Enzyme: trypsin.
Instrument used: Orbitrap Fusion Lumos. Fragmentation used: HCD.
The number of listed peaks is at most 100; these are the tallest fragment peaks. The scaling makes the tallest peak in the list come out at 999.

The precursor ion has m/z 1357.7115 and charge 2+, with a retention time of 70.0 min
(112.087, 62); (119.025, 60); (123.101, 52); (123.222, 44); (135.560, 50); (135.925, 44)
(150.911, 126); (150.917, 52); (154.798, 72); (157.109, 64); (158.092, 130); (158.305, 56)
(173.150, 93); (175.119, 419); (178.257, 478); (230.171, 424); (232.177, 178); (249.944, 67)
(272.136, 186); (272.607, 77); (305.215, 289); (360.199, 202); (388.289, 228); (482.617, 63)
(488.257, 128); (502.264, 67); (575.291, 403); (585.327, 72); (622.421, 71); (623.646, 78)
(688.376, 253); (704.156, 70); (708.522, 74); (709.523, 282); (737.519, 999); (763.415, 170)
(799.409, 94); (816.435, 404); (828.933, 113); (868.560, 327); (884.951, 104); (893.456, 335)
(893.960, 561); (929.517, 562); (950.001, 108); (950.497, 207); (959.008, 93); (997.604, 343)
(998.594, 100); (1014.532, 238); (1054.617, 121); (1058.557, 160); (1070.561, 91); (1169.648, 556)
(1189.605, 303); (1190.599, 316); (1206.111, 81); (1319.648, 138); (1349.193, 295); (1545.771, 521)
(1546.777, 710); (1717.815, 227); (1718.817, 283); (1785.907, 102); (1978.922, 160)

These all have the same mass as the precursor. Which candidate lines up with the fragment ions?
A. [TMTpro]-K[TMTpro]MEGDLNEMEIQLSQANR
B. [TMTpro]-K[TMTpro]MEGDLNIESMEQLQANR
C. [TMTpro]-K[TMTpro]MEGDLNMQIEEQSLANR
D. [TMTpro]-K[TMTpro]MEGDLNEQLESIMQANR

Result: A, [TMTpro]-K[TMTpro]MEGDLNEMEIQLSQANR.

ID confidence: 99%
Ion assignments: {"737.52": "b1", "1546.78": "y13+i", "929.52": "y8", "893.96": "b10^2+i", "1169.65": "b5", "1545.77": "y13", "175.12": "y1", "816.44": "y7", "575.29": "y5", "997.60": "b3", "893.46": "b10^2", "868.56": "b2", "1190.60": "y10+i", "1189.61": "y10", "1349.19": "precursor-NH3^2", "305.22": "cleaved tag", "1718.82": "y15+i", "709.52": "a1", "688.38": "y6", "1717.82": "y15", "950.50": "b11^2+i", "360.20": "y3", "272.14": "y2-NH3", "1058.56": "y9", "158.09": "y1-NH3", "488.26": "y4", "1054.62": "b4", "828.93": "b9^2", "950.00": "b11^2", "884.95": "b10-NH3^2", "1785.91": "b10", "799.41": "y7-NH3", "1070.56": "b13^2", "157.11": "y1-H2O", "112.09": "immonium R-NH3"}